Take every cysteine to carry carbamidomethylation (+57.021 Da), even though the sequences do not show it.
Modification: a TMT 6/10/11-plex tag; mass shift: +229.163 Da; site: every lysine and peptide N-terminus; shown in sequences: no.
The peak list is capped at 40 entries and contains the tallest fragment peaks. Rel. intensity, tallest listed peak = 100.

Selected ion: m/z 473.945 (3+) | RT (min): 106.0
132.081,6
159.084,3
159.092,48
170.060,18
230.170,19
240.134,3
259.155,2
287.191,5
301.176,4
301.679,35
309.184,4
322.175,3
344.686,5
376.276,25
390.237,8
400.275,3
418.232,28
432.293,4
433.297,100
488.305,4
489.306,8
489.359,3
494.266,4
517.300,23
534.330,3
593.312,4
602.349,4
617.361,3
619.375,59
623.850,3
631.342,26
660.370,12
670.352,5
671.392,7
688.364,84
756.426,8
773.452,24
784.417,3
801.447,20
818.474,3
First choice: GMVNGLWGK
Confidence: 99%
Also possible: none
Modified residues: only the fixed ones
Elemental formula: C59[13C]8H108N14[15N]2O15S
Bonds covered: 8 of 8
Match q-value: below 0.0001
Neutral mass: 1418.813 Da
Interpreted peaks: {"y1 +K": 376.276, "y2 +G": 433.297, "y3 +W": 619.375, "b1 +G": 287.191, "b2 +M": 418.232, "b3 +V": 517.300, "b4 +N": 631.342, "b5 +G": 688.364, "b6 +L": 801.447, "y3-NH3": 602.349, "y3-NH3++": 301.679, "b5-H2O": 670.352, "b6-NH3": 784.417, "a2": 390.237, "a3": 489.306, "a5": 660.370, "a6": 773.452, "imm(W)": 159.092, "tag ion": 230.170}

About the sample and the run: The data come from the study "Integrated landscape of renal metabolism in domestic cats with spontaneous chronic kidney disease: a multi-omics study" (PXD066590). The sample comes from Felis catus. Digestion protease: trypsin. Tandem mass spectra were obtained on Orbitrap Fusion Lumos.